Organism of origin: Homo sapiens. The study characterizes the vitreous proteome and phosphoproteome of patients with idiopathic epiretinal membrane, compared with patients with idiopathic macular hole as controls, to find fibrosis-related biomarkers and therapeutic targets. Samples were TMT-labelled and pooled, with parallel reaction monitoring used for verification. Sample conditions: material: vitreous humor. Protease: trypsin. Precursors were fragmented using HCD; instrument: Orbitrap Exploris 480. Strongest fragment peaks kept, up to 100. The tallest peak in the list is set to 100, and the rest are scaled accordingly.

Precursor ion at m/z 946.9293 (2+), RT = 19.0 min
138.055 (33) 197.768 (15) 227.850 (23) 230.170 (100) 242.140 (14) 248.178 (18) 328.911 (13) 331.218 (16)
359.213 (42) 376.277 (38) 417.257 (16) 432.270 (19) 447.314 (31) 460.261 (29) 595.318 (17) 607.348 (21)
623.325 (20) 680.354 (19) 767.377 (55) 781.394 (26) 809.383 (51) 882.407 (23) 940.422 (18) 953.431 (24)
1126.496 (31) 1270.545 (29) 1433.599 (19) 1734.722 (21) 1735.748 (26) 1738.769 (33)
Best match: [TMT6plex]-ETYGEMADC[Carbamidomethyl]C[Carbamidomethyl]AK[TMT6plex] (0.99)
Modifications: a TMT 6/10/11-plex tag on the N-terminus, carbamidomethylation on C9, carbamidomethylation on C10 and a TMT 6/10/11-plex tag on K12
Calculated monoisotopic mass: 1891.8520 Da
Backbone bonds with an ion: 11 of 11
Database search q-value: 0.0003
Protein's organism: Homo sapiens
Observed mass: 1891.844 Da
Residues whose order the peaks leave open: none
Annotated peaks: 376.277 -> y1 +K[TMT6plex]; 447.314 -> y2 +A; 607.348 -> y3 +C[Carbamidomethyl]; 767.377 -> y4 +C[Carbamidomethyl]; 882.407 -> y5 +D; 953.431 -> y6 +A; 1270.545 -> y9 +GEM; 1433.599 -> y10 +Y; 359.213 -> b1 +[TMT6plex]-E; 460.261 -> b2 +T; 623.325 -> b3 +Y; 680.354 -> b4 +G; 809.383 -> b5 +E; 940.422 -> b6 +M; 1126.496 -> b8 +AD; 331.218 -> a1; 432.270 -> a2; 781.394 -> a5; 230.170 -> whole tag